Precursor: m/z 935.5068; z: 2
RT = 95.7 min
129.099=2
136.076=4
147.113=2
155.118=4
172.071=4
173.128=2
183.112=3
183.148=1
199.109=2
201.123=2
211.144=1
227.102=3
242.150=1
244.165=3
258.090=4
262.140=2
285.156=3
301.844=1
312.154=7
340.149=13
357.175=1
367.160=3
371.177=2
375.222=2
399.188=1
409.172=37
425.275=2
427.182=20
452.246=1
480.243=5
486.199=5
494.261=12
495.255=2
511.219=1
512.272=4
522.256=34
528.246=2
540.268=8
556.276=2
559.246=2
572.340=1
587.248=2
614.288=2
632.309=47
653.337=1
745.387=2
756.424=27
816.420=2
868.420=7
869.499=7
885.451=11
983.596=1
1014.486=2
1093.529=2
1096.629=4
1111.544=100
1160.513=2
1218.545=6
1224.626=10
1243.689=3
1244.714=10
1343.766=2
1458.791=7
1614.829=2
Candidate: GNLQDVFNLLPNLSTPK
Reliability: moderate
Fragment ions: {"y1": 147.113, "b2": 172.071, "y2": 244.165, "b3": 285.156, "b5-NH3": 511.219, "b5": 528.246, "y7": 756.424, "y8": 869.499, "y10": 1096.629, "y11": 1243.689}

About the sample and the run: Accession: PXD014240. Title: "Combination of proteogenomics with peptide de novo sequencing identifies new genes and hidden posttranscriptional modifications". Organism of origin: Sordaria macrospora. Experimental condition: strain: R19027 (wild type); genotype: wild type; genome: PRJNA391581; material: mycelium; time: 7 days; medium: BMM liquid medium; method: trypsin digestion, pH 8. Enzyme: trypsin.